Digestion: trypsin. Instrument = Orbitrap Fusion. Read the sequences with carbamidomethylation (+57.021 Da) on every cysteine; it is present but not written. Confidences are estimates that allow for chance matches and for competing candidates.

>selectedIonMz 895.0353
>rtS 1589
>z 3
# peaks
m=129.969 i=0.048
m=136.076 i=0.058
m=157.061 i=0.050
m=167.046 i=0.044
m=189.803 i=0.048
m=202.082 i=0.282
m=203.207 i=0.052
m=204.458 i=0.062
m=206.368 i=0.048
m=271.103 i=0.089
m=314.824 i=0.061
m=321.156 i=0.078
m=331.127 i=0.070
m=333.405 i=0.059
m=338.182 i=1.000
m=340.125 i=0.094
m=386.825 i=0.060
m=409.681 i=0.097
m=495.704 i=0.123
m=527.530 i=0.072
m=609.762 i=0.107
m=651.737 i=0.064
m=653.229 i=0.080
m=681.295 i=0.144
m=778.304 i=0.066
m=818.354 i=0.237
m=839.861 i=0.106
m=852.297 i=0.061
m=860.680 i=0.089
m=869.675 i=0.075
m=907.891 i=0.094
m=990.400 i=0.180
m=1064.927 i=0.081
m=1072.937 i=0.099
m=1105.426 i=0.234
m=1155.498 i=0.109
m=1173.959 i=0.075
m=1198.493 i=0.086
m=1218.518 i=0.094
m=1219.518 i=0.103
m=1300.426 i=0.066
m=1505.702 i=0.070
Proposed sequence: SNSSYSNEHGSDVTLN[+0.9840]GDHNNDYR
Assignment confidence: 90%
Elemental formula: C107H155N35O47 | Theoretical neutral mass: 2682.0815 Da | Precursor mass error: +1.0 ppm | Share of listed intensity explained: 65% | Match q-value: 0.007 | Precursor neutral mass: 2682.084 Da | Stretches of unproven order: S1-N2, S3-Y5, S6-E8, H9-T14, G17-D18, N20-D22, Y23-R24
Fragment matches: 136.076 (immonium Y); 202.082 (b2+); 271.103 (b3-H2O+); 321.156 (y2-NH3+); 331.127 (internal SNE); 338.182 (y2+); 409.681 (y6++); 495.704 (y8++); 609.762 (y10++); 681.295 (y5+); 818.354 (y6+); 852.297 (b8-NH3+); 907.891 (y16++); 990.400 (y8+); 1072.937 (y19++); 1105.426 (y9+); 1218.518 (y10+); 1219.518 (y10+ isotope)